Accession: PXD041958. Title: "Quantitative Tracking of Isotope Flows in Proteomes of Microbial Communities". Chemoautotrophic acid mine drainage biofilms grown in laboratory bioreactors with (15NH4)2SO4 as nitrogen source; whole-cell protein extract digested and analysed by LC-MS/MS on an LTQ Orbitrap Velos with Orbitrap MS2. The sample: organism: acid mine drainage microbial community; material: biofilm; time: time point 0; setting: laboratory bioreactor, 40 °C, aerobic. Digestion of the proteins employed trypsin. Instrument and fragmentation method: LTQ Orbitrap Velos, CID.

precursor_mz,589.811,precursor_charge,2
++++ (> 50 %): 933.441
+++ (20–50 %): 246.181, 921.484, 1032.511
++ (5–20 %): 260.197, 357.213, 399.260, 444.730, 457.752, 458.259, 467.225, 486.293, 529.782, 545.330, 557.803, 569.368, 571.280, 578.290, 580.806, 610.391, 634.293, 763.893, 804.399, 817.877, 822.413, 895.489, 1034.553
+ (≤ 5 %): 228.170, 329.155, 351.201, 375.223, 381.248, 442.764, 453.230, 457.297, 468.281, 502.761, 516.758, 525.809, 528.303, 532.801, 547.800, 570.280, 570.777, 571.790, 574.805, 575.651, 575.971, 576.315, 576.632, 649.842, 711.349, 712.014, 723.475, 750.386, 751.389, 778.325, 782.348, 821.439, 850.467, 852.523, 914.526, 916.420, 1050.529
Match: SGGRFEGLEVK - confident
Modified residues: none; Bonds covered: 6 of 10; Observed mass: 1177.607 Da
Annotation:
228.170,y2-H2O
246.181,y2
357.213,y3-H2O
375.223,y3
467.225,b9++
516.758,b10++
528.303,y5-NH3
545.330,y5
580.806,precursor-H2O++
634.293,b6
804.399,b8
821.439,y7
916.420,b9-NH3
933.441,b9
1032.511,b10
1034.553,y9